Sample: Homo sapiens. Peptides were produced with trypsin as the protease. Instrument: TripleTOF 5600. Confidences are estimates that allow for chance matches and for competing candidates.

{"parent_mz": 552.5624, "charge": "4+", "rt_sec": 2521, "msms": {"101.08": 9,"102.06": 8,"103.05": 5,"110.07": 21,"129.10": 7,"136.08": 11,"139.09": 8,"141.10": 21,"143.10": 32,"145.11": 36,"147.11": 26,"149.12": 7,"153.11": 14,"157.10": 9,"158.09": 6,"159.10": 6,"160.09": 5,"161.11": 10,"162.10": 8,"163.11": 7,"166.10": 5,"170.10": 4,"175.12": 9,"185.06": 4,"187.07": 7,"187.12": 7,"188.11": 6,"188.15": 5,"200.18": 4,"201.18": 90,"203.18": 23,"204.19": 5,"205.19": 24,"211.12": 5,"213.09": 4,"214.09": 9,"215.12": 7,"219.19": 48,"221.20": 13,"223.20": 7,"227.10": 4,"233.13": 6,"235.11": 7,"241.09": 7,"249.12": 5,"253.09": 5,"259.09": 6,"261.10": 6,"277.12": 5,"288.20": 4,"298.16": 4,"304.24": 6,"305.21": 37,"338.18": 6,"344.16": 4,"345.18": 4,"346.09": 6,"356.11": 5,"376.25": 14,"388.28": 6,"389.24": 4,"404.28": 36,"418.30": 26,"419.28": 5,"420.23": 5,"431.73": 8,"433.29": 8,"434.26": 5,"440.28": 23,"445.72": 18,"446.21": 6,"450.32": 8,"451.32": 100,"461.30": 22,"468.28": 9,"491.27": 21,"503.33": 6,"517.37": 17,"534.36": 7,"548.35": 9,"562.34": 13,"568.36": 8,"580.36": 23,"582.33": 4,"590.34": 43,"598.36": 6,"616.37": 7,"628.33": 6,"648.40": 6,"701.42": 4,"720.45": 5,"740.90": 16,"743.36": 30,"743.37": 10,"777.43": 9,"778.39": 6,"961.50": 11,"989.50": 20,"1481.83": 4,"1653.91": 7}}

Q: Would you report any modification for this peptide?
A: Yes. Reportable: an iTRAQ 8-plex tag on the N-terminus, an iTRAQ 8-plex tag on K5 and an iTRAQ 8-plex tag on K11.

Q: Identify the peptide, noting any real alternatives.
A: [iTRAQ8plex]-VGELK[iTRAQ8plex]DDDFEK[iTRAQ8plex] [0.99]

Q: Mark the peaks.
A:
451.32	y1
590.34	b3
305.21	whole tag
404.28	b1
580.36	y2
461.30	b2
740.90	b8²⁺
562.34	a3
568.36	b5²⁺

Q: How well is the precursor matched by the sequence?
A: A theoretical m/z of 552.5635 puts the error at -2.0 ppm.